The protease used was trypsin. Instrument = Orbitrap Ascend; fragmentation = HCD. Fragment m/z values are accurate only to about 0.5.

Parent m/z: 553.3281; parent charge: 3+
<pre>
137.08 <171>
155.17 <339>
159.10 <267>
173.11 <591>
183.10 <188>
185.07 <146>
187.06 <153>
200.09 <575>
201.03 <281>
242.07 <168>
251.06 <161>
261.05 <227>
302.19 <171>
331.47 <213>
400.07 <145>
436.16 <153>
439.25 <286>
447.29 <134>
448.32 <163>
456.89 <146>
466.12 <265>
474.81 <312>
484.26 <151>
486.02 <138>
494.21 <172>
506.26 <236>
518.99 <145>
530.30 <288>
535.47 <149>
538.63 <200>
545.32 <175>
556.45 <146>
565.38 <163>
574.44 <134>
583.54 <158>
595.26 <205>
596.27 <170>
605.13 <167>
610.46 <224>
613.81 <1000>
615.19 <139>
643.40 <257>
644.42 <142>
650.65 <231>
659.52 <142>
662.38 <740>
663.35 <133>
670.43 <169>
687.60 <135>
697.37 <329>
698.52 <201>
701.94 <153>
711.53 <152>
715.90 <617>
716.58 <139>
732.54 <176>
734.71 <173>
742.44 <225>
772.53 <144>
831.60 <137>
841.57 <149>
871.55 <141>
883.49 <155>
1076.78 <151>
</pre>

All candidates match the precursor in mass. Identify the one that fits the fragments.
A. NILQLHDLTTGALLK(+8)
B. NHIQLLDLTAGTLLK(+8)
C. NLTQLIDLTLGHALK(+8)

Option A, NILQLHDLTTGALLK(+8). b and y ions that find a matching peak: 9 for A, 7 for B and 5 for C.

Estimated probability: 99%
Peak labels: y1 (155.17), y6 (610.46), y7 (711.53), y10 (1076.78), y12++ (659.52), y13++ (715.90), y14++ (772.53), y1-H2O (137.08), b5-NH3 (565.38), a2 (200.09)